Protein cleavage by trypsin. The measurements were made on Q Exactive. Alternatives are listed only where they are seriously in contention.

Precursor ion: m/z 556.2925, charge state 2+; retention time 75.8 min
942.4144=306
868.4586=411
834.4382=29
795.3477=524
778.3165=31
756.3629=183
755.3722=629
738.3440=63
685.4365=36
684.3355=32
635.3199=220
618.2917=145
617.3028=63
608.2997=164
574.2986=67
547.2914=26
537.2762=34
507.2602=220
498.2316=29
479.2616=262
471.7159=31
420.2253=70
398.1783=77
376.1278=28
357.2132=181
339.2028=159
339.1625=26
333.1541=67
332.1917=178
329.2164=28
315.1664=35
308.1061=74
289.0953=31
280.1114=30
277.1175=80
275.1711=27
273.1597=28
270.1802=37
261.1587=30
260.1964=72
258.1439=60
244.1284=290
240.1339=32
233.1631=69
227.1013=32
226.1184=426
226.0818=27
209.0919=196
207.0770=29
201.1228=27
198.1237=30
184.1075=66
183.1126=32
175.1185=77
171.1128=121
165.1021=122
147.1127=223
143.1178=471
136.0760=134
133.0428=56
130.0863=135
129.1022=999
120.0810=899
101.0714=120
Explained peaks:
y1 +K	147.1127
y2 +Q	275.1711
y3 +G	332.1917
y4 +F	479.2616
y4^2	240.1339
y5 +E	608.2997
y6 +F	755.3722
y7 +I	868.4586
b2 +DK	244.1284
b3 +I	357.2132
y1-18	129.1022
y1-17	130.0863
y2-17	258.1439
y3-17	315.1664
y6-17	738.3440
b2-18	226.1184
b2-17	227.1013
b3-18	339.2028
a3	329.2164
p-18^2	547.2914
internal IF-28	233.1631
internal IF	261.1587
internal FE	277.1175
internal FGQ	333.1541
Imm-Q	101.0714
Imm-F	120.0810
Interpretation: DKIFEFGQK (confidence 0.99)
Modified residues: none | Elemental formula: C52H78N12O15 | Calculated monoisotopic mass: 1110.5710 Da | Mass error: -0.5 ppm | Cleavages seen: 7 of 8 | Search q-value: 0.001 | Neutral mass: 1110.570 Da
Further peaks fit a co-eluting peptide: GLFC(cam)QSC(cam)IK (2+), giving b2 171.1128, y2 260.1964, y3 420.2253, y4 507.2602, y5 635.3199, y6 795.3477, y7 942.4144